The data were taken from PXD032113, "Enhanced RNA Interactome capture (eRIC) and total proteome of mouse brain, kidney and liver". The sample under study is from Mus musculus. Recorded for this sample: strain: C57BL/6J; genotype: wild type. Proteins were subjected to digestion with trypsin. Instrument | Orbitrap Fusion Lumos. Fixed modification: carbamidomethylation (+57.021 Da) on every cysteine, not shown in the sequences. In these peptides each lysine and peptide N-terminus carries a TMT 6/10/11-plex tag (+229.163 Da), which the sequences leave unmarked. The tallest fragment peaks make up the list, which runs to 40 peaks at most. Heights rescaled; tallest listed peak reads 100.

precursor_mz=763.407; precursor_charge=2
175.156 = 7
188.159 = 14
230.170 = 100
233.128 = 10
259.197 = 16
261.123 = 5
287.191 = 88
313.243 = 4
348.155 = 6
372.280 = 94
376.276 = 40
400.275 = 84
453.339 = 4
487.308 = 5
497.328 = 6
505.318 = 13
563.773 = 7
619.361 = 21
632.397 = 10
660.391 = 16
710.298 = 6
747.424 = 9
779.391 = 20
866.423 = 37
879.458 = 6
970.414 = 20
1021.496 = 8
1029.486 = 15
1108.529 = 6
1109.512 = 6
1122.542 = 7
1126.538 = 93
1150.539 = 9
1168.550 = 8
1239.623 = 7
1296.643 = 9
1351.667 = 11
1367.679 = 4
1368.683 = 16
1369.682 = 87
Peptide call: GLPYSCNEK
Reliability: almost certain
Modifications: only the fixed ones; Calculated monoisotopic mass: 1524.8012 Da; Backbone bonds with an ion: 8 of 8; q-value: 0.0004; Organism: Mus musculus; Observed mass: 1524.799 Da
Annotated peaks:
m/z 230.170: whole tag
m/z 233.128: internal PY-CO
m/z 259.197: a1
m/z 261.123: internal PY
m/z 287.191: b1
m/z 348.155: internal PYS
m/z 372.280: a2
m/z 376.276: y1
m/z 400.275: b2
m/z 487.308: y2-H2O
m/z 497.328: b3
m/z 505.318: y2
m/z 563.773: y7 2+
m/z 619.361: y3
m/z 632.397: a4
m/z 660.391: b4
m/z 747.424: b5
m/z 779.391: y4
m/z 866.423: y5
m/z 1021.496: b7
m/z 1029.486: y6
m/z 1108.529: y7-H2O
m/z 1109.512: y7-NH3
m/z 1122.542: a8
m/z 1126.538: y7
m/z 1150.539: b8
m/z 1239.623: y8